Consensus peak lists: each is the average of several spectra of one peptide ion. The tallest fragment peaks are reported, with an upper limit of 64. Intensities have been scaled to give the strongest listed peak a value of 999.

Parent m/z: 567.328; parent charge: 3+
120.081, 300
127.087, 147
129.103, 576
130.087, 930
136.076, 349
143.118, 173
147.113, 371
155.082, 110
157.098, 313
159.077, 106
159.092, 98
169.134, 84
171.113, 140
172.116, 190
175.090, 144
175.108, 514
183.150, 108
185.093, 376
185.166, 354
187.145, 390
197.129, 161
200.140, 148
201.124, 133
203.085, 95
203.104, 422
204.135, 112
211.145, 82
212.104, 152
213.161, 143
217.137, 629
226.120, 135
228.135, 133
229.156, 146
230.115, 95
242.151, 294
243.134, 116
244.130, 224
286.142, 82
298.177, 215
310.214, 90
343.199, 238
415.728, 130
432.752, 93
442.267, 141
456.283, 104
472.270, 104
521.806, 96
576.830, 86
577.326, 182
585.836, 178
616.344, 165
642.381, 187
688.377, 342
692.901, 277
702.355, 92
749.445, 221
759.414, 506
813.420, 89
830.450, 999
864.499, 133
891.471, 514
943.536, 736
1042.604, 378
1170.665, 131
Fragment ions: 147.113 is y1 +K | 204.135 is y2 +G | 688.377 is y6 | 759.414 is y7 +A | 830.450 is y8 +A | 415.728 is y8^2 | 943.536 is y9 +I | 472.270 is y9^2 | 1042.604 is y10 +V | 521.806 is y10^2 | 1170.665 is y11 +Q | 585.836 is y11^2 | 642.381 is y12^2 +L | 692.901 is y13^2 +T | 749.445 is y14^2 +L | 203.104 is b2 +TT | 129.103 is y1-H2O | 130.087 is y1-NH3 | 813.420 is y8-NH3 | 576.830 is y11-H2O^2 | 577.326 is y11-NH3^2 | 185.093 is b2-H2O | 298.177 is b3-H2O | 175.108 is a2 | 185.166 is internal VI-CO | 200.140 is internal QV-CO | 213.161 is internal VI | 228.135 is internal QV | 242.151 is internal LQ | 343.199 is internal TLQ | 442.267 is internal TLQV | 456.283 is internal LTLQ
Top candidate: TTLTLQVIAAAQREGK 99%
PTMs: none
Formula: C73H130N22O24
From protein: Protein RecA (recA, P0A7G6)
Location: 74-89

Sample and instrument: The biological source of the sample is Escherichia coli. Note that fragmentation was by HCD.